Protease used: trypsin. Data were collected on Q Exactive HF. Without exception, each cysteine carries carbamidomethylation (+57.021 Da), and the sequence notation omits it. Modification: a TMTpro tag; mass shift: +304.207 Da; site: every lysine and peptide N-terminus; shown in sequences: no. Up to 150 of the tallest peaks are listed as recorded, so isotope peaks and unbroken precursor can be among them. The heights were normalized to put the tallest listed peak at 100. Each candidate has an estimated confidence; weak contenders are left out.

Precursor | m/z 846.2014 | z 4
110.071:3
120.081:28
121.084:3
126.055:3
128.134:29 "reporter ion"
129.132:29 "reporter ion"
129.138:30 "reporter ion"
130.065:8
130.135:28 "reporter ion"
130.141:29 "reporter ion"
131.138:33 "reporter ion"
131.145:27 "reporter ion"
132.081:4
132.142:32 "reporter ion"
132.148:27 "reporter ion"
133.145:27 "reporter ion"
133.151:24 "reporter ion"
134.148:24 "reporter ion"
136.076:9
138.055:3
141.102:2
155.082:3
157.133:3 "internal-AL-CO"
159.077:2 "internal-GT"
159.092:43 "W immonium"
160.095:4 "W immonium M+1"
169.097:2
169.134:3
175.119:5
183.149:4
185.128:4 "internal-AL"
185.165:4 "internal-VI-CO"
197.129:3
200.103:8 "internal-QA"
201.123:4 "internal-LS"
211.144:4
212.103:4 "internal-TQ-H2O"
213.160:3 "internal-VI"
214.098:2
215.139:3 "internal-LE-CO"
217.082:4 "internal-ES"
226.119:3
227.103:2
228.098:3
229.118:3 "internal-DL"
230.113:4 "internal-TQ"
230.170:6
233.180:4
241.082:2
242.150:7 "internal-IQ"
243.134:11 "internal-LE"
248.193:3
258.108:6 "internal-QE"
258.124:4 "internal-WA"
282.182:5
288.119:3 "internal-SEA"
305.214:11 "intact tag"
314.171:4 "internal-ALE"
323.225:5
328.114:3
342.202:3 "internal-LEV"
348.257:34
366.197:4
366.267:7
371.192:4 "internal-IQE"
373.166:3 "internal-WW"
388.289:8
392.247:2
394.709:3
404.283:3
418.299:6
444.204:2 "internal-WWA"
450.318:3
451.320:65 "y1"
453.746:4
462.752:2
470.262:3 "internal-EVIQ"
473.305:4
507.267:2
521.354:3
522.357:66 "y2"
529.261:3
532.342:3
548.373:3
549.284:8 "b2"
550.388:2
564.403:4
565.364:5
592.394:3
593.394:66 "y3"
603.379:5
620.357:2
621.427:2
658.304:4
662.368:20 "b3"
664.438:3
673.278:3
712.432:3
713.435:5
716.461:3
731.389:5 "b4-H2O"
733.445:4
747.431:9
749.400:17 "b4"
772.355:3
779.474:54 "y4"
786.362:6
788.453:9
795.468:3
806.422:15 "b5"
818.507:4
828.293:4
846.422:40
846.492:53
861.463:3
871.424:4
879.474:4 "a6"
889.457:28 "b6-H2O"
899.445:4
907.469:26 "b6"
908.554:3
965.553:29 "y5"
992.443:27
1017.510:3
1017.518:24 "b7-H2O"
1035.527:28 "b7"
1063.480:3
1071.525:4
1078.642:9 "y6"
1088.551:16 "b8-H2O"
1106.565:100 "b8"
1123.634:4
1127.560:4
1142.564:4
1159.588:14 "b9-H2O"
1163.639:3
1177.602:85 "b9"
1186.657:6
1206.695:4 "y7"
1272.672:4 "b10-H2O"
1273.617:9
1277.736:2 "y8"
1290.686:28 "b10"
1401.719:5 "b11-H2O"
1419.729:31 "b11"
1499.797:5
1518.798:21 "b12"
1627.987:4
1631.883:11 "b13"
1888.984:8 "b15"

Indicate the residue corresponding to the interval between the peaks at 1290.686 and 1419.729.
Subtraction gives 129.043, which matches the residue mass of glutamate (E) (129.043).

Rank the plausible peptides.
EDLSGTQAALEVIQESEAQLWWAAK
Confidence in the match: firm, 99%